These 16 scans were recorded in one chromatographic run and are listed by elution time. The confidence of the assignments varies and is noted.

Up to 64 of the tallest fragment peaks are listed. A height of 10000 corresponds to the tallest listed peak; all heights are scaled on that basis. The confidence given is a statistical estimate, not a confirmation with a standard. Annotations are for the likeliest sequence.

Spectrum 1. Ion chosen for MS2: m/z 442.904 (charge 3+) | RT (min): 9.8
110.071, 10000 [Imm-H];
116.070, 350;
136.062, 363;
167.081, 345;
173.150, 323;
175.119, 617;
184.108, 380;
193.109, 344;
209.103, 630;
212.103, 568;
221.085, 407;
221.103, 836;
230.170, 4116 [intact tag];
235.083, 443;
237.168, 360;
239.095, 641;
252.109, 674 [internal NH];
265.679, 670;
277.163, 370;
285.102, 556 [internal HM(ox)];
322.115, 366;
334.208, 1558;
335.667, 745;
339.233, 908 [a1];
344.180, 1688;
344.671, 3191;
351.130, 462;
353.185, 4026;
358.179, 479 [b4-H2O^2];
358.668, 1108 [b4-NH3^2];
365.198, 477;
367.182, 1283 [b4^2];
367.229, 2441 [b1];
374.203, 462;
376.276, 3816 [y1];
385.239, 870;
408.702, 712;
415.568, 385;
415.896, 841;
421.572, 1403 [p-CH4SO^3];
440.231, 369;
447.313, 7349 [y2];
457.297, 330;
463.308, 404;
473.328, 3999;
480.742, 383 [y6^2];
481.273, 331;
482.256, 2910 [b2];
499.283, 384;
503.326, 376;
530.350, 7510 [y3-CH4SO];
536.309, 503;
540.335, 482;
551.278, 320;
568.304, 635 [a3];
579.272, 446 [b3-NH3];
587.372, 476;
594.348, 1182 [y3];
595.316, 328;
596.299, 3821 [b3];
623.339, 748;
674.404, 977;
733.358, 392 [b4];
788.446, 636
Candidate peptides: {"(tmt)-HN(deam)NHM(ox)AK(tmt)": "strong", "(tmt)-HNN(deam)HM(ox)AK(tmt)": "very weak"}
Share of listed intensity explained: 60%; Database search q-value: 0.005; Precursor neutral mass: 1325.690 Da

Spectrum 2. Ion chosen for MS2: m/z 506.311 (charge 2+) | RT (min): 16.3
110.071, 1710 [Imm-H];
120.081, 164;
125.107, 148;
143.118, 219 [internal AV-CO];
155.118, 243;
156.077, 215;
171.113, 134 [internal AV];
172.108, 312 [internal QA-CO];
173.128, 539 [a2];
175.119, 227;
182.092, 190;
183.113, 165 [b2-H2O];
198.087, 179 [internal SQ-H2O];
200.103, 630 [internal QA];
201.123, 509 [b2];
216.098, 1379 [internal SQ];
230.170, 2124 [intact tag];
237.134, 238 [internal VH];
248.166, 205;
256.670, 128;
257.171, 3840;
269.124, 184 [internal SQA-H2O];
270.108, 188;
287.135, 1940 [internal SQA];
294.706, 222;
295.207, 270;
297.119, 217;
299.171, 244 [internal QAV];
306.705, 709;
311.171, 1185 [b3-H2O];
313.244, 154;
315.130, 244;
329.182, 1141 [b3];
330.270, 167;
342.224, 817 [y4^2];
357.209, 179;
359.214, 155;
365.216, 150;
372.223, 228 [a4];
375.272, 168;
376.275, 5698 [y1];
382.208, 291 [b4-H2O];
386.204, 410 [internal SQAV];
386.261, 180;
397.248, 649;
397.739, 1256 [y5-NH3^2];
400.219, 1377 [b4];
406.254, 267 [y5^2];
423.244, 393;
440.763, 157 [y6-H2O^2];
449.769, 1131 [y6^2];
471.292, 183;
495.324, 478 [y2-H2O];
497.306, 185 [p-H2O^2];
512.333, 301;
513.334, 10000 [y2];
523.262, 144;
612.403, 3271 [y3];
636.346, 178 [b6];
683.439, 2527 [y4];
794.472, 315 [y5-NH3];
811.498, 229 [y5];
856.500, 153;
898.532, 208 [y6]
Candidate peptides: {"LSQAVHK(tmt)": "very strong"}
Share of listed intensity explained: 80%; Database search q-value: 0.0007; Precursor neutral mass: 1010.607 Da

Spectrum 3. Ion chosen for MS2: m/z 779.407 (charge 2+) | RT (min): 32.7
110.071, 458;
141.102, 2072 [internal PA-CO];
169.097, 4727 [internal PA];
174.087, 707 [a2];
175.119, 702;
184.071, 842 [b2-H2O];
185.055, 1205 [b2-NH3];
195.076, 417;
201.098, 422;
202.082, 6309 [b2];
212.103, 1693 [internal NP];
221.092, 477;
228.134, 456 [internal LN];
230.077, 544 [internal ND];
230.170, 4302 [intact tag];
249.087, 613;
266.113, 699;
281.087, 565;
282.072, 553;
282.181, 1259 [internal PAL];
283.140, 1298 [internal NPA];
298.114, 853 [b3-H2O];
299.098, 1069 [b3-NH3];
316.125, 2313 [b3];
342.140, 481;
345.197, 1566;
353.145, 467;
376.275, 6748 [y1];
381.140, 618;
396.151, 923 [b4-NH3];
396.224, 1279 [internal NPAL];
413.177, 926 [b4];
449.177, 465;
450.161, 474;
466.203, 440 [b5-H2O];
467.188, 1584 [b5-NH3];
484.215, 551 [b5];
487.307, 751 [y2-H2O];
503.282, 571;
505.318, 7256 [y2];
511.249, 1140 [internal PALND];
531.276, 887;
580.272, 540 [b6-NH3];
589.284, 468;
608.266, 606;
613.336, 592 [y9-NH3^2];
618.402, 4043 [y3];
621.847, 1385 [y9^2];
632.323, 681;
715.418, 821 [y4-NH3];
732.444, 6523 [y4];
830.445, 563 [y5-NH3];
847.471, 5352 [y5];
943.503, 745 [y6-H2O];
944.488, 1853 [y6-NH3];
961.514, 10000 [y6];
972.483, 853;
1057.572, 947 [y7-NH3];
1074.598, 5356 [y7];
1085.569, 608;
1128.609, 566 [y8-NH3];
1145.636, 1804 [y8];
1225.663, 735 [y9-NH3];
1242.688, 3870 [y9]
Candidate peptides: {"NSNPALNDNLEK(tmt)": "very strong"}
Share of listed intensity explained: 88%; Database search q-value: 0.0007; Protein match: Chloride intracellular channel protein 1 (Clic1, Q9Z1Q5); Location: 120-131; Precursor neutral mass: 1556.799 Da

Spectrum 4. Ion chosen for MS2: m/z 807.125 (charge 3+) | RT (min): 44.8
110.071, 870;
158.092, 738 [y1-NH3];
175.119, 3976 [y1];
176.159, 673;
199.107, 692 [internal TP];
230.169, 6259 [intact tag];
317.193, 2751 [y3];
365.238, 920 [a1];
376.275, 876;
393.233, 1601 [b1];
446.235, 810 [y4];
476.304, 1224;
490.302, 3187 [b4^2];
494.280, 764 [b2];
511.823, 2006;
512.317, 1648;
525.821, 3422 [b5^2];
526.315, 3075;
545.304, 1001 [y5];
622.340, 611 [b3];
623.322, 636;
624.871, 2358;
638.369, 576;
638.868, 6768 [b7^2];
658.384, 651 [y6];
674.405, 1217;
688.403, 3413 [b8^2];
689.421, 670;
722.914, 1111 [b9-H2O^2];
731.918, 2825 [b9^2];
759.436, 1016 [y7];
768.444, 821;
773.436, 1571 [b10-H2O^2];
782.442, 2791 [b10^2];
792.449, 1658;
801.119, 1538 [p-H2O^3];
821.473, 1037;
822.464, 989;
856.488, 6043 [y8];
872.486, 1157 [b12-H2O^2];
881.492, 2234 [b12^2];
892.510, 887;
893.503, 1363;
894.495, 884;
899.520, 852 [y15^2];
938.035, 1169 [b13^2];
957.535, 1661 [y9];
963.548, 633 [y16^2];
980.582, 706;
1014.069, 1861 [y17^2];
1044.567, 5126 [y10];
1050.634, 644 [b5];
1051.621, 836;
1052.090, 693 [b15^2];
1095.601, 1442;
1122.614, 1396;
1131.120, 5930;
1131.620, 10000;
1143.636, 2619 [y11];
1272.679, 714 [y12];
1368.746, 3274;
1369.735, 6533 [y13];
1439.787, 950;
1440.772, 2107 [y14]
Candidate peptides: {"(tmt)-YTQK(tmt)APQ(deam)VSTPTLVEAAR": "very strong"}
Share of listed intensity explained: 63%; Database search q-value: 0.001; Protein match: Albumin (Alb, P07724); Location: 435-452; Precursor neutral mass: 2418.353 Da

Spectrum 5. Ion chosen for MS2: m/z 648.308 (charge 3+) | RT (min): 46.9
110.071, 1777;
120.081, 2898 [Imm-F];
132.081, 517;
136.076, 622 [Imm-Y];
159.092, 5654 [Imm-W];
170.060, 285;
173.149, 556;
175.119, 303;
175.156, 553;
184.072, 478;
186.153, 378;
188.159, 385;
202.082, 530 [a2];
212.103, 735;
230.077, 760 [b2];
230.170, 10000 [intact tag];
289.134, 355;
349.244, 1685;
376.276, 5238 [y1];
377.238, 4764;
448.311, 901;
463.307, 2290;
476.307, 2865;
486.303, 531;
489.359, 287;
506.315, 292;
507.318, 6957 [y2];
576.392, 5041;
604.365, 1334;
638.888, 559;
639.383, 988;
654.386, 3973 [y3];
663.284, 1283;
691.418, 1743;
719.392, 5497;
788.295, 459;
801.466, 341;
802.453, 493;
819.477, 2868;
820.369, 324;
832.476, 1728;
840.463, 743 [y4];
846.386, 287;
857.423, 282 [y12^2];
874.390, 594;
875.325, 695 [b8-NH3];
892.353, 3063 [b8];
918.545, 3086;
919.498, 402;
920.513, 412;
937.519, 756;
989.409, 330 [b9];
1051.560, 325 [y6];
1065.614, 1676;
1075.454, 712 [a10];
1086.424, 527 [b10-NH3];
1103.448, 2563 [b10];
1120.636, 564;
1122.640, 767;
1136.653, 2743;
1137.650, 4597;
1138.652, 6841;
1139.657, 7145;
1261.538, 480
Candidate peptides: {"NDGNYRGDPNWFMK(tmt)": "very strong"}
Share of listed intensity explained: 39%; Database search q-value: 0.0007; Protein match: Transgelin (Tagln, P37804); Location: 141-154; Precursor neutral mass: 1941.902 Da

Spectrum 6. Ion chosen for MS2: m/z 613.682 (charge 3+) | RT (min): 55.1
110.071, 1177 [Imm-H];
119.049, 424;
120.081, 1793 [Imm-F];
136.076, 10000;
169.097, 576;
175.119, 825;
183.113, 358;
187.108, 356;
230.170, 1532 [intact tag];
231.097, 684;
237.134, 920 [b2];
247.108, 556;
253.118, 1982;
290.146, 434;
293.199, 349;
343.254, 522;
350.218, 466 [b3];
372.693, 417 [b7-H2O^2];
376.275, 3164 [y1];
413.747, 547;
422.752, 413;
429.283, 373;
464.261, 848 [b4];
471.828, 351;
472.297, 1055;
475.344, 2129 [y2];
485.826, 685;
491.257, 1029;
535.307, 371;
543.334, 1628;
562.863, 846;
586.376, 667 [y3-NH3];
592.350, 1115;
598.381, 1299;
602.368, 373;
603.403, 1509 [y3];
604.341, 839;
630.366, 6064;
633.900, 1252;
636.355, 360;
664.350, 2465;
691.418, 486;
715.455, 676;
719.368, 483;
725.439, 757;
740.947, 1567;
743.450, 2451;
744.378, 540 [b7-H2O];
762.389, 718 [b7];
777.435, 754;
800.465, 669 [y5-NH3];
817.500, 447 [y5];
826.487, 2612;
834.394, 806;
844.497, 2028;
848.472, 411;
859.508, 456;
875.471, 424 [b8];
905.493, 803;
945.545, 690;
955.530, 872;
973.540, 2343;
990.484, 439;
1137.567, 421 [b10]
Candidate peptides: {"VHINPNSLFDVQVK(tmt)": "very strong"}
Share of listed intensity explained: 24%; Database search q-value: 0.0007; Precursor neutral mass: 1838.024 Da

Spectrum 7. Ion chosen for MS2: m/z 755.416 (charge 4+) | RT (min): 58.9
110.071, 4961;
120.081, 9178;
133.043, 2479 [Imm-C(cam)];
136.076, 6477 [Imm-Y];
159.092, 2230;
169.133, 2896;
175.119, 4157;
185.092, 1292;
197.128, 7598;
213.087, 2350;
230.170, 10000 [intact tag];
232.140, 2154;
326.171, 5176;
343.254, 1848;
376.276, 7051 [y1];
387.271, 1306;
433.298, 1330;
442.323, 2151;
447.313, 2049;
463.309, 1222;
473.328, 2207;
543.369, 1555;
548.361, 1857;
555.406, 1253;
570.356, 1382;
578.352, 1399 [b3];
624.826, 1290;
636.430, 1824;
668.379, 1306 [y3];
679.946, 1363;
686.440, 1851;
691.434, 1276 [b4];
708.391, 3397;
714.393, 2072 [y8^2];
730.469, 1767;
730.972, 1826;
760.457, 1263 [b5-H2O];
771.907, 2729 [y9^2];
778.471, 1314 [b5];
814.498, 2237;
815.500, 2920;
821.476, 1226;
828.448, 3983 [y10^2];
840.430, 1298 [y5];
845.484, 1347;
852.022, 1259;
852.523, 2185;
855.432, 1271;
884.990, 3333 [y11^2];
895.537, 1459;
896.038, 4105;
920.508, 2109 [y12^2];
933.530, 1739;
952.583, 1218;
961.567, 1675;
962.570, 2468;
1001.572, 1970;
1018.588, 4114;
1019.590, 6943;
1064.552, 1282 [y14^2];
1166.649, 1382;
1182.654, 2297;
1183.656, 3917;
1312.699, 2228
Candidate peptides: {"K(tmt)YGISLC(cam)QAILDETK(tmt)GDYEK(tmt)": "very strong"}
Share of listed intensity explained: 29%; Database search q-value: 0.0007; Protein match: Annexin A1 (Anxa1, P10107); Location: 318-337; Precursor neutral mass: 3017.635 Da

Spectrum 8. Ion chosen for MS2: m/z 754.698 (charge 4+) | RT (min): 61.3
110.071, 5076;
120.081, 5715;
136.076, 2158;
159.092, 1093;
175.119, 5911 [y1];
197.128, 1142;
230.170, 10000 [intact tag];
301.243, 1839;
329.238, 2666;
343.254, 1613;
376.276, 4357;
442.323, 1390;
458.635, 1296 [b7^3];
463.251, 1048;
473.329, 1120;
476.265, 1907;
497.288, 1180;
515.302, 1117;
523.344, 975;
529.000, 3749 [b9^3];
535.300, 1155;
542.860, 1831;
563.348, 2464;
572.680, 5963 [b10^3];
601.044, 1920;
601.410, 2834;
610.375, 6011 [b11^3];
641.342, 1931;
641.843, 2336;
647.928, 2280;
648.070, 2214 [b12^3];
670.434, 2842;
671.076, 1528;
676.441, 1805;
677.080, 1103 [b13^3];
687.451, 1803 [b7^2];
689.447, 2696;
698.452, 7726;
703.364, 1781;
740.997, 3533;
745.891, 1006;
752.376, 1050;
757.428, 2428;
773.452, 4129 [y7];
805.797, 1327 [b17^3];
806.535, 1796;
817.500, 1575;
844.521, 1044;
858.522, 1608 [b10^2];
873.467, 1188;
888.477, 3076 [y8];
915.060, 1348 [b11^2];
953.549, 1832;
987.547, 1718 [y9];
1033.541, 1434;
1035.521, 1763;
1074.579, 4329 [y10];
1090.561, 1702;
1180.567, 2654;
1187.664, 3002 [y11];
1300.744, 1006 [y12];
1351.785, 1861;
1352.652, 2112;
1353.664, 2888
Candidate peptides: {"(tmt)-K(tmt)VAGMAK(tmt)PNMIISVN(deam)GDLVTIR": "strong"}
Share of listed intensity explained: 37%; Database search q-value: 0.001; Protein match: Fatty acid-binding protein, adipocyte (Fabp4, P04117); Location: 32-53; Precursor neutral mass: 3014.763 Da

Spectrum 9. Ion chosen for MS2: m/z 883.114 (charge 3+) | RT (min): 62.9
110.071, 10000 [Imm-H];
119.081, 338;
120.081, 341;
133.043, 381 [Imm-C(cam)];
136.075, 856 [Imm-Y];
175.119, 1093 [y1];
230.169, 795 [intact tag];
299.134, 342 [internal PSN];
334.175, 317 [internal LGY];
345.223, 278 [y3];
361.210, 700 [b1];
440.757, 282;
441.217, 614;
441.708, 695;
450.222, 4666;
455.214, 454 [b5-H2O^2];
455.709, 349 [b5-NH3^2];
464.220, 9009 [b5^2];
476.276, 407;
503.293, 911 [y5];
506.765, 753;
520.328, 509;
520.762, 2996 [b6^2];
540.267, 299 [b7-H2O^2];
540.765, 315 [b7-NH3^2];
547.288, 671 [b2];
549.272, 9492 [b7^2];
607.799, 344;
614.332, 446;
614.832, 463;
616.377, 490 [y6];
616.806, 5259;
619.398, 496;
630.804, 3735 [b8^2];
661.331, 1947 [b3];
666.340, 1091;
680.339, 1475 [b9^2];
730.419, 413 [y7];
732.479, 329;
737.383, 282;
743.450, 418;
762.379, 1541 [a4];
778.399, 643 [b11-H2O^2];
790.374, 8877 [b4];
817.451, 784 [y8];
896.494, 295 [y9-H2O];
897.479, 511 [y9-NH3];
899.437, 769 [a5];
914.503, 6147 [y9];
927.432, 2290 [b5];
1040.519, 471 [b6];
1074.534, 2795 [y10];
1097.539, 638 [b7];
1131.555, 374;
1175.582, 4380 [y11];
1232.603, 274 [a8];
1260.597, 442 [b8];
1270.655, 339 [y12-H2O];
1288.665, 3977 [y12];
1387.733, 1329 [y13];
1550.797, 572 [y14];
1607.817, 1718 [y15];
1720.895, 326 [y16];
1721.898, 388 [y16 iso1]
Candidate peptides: {"(tmt)-MWNEHLGYVLTC(cam)PSNLGTGLR": "very strong"}
Share of listed intensity explained: 83%; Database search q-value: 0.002; Protein match: Creatine kinase M-type (Ckm, P07310); Location: 272-292; Precursor neutral mass: 2646.320 Da; Termini: one end was not made by the enzyme

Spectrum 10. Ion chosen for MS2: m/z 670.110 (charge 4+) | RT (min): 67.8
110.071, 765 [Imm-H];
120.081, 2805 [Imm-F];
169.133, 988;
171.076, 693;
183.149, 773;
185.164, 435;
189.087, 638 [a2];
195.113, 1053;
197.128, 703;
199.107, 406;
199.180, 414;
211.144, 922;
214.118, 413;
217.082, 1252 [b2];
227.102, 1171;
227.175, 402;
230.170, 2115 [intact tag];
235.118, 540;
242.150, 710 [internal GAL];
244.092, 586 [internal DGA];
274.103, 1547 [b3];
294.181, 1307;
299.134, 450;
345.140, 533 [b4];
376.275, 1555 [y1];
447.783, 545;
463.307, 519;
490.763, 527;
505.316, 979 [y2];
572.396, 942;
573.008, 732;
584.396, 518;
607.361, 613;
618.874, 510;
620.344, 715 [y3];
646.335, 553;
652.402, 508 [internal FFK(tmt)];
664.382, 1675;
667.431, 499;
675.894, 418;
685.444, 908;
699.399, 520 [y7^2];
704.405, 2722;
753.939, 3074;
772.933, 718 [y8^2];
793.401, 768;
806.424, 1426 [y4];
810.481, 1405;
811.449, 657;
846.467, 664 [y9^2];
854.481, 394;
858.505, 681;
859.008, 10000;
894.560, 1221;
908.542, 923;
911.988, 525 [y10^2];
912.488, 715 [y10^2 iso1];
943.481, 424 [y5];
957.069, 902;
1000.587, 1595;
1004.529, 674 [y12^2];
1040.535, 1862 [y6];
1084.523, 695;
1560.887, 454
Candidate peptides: {"TDGALLVNAMFFK(tmt)PHWDEK(tmt)": "very strong"}
Share of listed intensity explained: 33%; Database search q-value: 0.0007; Protein match: Serpin H1 (Serpinh1, P19324); Location: 194-212; Precursor neutral mass: 2676.411 Da

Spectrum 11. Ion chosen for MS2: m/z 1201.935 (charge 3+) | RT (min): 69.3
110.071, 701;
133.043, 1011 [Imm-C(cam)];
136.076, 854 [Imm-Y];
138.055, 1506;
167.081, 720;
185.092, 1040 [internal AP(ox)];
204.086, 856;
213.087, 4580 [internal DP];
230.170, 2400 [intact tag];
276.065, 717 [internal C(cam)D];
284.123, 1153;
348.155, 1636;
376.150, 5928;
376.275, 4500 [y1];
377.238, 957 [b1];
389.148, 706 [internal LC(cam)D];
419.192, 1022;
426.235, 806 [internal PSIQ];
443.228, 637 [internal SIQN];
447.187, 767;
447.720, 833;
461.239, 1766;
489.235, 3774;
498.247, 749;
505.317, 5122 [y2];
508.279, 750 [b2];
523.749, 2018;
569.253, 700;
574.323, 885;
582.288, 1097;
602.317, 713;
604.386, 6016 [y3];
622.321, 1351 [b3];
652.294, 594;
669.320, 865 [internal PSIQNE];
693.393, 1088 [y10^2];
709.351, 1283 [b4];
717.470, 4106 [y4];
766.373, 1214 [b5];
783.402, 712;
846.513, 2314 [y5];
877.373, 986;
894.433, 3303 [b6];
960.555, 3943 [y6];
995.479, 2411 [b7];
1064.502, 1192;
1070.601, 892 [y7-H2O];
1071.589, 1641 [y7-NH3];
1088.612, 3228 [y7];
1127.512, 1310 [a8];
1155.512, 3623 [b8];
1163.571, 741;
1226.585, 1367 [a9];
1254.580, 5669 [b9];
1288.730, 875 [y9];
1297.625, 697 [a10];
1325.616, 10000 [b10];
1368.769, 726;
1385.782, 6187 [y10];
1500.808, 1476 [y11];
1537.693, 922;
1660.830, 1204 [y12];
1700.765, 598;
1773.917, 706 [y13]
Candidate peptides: {"(tmt)-FMNSGQTC(cam)VAP(ox)DYILC(cam)DPSIQNEIVEK(tmt) picked at isotope +1": "strong"}
Share of listed intensity explained: 73%; Protein match: Aldehyde dehydrogenase, dimeric NADP-preferring (Aldh3a1, P47739); Location: 237-263; Precursor neutral mass: 3602.783 Da (M+1 peak)

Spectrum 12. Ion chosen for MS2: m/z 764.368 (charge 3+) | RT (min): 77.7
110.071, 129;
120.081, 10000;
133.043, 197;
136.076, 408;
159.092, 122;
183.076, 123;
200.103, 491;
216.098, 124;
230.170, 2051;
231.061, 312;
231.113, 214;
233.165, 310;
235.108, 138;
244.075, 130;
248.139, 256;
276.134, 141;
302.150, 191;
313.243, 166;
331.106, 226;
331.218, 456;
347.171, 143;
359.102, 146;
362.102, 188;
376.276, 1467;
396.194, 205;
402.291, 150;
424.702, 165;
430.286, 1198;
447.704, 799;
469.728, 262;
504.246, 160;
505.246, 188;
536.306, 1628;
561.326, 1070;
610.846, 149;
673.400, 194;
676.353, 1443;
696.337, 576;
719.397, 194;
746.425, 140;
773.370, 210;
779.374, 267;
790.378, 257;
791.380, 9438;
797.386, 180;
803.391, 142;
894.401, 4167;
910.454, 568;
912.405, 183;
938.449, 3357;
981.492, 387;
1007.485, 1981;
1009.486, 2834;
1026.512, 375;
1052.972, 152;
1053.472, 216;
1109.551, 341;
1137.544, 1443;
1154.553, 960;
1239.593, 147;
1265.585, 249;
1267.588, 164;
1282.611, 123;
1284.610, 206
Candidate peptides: none found
Precursor neutral mass: 2290.082 Da

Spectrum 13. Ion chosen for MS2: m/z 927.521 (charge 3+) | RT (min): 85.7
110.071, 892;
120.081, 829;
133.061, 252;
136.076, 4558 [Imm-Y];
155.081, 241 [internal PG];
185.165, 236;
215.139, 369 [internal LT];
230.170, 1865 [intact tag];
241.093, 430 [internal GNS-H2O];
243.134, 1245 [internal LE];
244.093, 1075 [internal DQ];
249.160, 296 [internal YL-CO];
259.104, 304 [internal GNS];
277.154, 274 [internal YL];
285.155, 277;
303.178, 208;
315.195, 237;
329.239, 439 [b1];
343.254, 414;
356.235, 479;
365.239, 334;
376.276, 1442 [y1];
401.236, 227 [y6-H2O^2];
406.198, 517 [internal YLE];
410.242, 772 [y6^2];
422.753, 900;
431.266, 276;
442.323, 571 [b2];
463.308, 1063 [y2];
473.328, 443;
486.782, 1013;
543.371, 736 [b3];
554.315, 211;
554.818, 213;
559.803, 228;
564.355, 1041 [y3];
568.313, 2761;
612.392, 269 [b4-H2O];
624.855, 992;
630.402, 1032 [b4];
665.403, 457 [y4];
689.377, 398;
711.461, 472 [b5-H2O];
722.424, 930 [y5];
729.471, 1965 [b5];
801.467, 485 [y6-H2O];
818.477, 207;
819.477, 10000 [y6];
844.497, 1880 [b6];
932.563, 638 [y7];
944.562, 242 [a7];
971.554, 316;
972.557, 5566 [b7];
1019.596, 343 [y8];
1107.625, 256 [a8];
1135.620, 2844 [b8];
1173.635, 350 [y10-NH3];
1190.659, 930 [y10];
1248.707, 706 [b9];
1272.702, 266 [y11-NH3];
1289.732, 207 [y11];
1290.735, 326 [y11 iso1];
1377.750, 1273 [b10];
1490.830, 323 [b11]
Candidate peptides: {"(tmt)-VLTSVDQYLELVGNSLPGTTSK(tmt) picked at isotope +1": "very strong"}
Share of listed intensity explained: 80%; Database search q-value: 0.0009; Protein match: Protein Niban 2 (Niban2, Q8R1F1); Location: 124-145; Precursor neutral mass: 2779.541 Da (M+1 peak)

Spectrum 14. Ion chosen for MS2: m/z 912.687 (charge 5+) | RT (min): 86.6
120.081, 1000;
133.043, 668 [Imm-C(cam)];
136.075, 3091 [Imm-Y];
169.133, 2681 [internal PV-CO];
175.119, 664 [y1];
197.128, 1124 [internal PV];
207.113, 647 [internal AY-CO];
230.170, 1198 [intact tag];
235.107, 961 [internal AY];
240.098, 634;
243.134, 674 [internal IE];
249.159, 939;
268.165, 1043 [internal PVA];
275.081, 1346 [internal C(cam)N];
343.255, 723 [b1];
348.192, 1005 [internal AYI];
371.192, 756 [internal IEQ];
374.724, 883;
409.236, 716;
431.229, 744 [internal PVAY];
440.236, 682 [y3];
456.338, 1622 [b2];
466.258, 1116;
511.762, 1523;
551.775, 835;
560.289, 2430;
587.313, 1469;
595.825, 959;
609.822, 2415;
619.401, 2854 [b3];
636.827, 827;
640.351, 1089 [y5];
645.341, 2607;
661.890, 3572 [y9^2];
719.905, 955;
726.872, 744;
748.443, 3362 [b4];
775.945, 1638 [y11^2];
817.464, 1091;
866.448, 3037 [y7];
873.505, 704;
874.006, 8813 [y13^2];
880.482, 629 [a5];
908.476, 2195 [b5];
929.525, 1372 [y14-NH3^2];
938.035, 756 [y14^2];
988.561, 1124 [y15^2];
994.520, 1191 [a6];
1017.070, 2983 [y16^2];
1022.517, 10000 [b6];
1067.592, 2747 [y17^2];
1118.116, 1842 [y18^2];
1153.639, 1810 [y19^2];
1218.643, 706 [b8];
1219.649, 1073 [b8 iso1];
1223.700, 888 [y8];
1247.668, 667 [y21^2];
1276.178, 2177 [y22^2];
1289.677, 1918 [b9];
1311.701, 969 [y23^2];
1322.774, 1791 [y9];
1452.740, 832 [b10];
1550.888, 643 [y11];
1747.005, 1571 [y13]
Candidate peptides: {"(tmt)-LLYEC(cam)NPVAYIIEQAGGMATTGTQPVLDVK(tmt)PESIHQR picked at isotope +2": "very strong"}
Share of listed intensity explained: 79%; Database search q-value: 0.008; Protein match: Fructose-1,6-bisphosphatase isozyme 2 (Fbp2, P70695); Location: 278-314; Precursor neutral mass: 4558.399 Da (M+2 peak)

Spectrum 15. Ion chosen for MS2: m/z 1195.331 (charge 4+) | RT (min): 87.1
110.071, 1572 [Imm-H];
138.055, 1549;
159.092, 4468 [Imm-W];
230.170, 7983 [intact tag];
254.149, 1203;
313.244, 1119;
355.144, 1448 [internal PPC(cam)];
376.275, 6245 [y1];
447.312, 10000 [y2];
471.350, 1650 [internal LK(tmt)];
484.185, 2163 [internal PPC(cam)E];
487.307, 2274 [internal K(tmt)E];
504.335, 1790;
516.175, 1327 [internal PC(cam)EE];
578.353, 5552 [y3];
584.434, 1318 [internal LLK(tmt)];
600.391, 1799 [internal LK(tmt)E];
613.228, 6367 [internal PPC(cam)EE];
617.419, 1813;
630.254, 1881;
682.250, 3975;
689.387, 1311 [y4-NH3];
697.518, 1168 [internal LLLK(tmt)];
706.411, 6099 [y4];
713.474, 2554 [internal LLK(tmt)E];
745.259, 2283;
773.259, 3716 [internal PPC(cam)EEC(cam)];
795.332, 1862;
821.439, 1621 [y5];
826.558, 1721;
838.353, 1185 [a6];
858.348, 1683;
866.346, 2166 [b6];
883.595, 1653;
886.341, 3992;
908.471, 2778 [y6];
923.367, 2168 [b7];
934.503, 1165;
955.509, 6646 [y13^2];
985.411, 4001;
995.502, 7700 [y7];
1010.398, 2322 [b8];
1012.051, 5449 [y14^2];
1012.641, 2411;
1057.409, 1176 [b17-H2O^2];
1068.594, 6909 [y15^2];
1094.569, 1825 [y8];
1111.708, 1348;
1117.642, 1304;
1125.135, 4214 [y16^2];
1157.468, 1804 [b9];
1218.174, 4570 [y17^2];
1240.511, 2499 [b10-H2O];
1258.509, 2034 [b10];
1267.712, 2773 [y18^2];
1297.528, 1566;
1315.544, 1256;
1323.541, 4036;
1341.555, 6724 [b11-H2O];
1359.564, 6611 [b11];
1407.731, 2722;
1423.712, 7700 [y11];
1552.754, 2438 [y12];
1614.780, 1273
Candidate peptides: {"DYWTYHGSFTTPPC(cam)EEC(cam)IVWLLLK(tmt)EPMTVSSDQMAK(tmt)": "very strong"}
Share of listed intensity explained: 76%; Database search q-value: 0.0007; Protein match: Carbonic anhydrase 3 (Ca3, P16015); Location: 189-224; Precursor neutral mass: 4777.295 Da

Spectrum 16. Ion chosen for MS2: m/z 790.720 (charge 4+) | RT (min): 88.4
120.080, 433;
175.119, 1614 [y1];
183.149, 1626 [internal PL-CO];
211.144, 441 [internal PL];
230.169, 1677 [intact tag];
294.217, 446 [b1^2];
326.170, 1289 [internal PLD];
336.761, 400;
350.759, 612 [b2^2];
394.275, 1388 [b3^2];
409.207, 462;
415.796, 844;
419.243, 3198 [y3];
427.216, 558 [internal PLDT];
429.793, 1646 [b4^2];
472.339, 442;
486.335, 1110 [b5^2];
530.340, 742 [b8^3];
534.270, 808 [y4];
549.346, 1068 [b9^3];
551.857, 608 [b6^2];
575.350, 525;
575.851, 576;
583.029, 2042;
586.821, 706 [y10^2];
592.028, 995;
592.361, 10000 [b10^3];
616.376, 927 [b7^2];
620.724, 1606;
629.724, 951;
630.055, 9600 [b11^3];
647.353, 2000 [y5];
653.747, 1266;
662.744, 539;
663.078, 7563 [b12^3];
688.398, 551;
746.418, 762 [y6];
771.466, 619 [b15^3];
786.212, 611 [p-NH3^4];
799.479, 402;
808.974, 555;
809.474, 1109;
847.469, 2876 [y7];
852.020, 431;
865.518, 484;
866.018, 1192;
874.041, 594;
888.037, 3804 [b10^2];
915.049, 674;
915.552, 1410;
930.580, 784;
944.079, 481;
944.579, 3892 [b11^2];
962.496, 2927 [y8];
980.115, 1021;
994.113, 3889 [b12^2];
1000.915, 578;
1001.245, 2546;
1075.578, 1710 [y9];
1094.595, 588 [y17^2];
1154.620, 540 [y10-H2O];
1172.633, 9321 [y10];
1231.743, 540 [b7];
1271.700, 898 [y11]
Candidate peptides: {"(tmt)-K(tmt)LSAIMEK(tmt)GELVPLDTVLDMLR picked at isotope +1": "very strong"}
Share of listed intensity explained: 78%; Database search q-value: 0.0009; Protein match: Adenylate kinase isoenzyme 1 (Ak1, Q9R0Y5); Location: 56-77; Precursor neutral mass: 3158.851 Da (M+1 peak)

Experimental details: Taxon: Mus musculus. Tissue lysis in RIPA, acetone precipitation, trypsin digestion, TMT11plex labelling, ZIC-HILIC glycopeptide enrichment; Vanquish Neo nanoLC, Orbitrap Exploris 240, DDA stepped HCD. Sample details: strain: C57BL/6N; sex: male and female mixed in TMT set. Digestion was done with trypsin. Mass spectrometer: Orbitrap Exploris 240. Fragmentation method: HCD.